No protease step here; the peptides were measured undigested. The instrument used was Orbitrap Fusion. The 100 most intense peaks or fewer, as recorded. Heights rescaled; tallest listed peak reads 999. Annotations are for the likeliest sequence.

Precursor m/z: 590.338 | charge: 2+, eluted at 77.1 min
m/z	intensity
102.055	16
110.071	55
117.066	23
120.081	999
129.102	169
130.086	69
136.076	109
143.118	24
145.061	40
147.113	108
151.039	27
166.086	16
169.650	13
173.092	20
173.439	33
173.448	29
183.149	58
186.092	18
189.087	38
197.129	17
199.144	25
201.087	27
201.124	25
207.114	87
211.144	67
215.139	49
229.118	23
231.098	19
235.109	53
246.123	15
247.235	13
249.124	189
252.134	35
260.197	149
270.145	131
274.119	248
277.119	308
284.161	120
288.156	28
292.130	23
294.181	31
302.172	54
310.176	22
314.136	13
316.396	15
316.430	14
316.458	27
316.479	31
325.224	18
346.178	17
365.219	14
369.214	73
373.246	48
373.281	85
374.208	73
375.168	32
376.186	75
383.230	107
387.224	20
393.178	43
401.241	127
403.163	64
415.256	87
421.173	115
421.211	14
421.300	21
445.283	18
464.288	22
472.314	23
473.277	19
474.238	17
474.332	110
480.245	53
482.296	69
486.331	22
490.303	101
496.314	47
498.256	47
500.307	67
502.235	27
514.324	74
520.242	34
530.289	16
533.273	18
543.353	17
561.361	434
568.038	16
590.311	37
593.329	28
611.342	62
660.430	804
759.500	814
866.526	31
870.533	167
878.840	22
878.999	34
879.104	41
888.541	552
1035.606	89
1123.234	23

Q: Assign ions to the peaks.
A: y1 +K (147.113); y2 +I (260.197); y3 +L (373.281); y4 +T (474.332); y5 +S (561.361); y6 +V (660.430); y7 +V (759.500); y8 +E (888.541); y9 +F (1035.606); b2 +GS (145.061); b3 +F (292.130); b4 +E (421.173); b5 +V (520.242); y1-H2O (129.102); y1-NH3 (130.086); y5-H2O (543.353); y8-H2O (870.533); b3-H2O (274.119); b4-H2O (403.163); b5-H2O (502.235); a2 (117.066); a4 (393.178); internal ST (189.087); internal TL-H2O (197.129); internal VV (199.144); internal EV-CO (201.124); internal SF-CO (207.114); internal TL (215.139); internal EV (229.118); internal SF (235.109); internal FE-CO (249.124); internal VST-H2O (270.145); internal FE (277.119); internal STL-H2O (284.161); internal VST (288.156); internal STL (302.172); internal FEV (376.186); internal VVST (387.224); internal VSTL (401.241); internal STLI (415.256); Imm-E (102.055); Imm-F (120.081)

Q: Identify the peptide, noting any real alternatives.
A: {"GSFEVVSTLIK": 0.99}

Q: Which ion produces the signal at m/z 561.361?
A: The ion y5 accounts for m/z 561.361: the last 5 residues (STLIK), charge 1+.

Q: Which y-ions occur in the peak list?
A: y1, y2, y3, y4, y5, y6, y7, y8 and y9.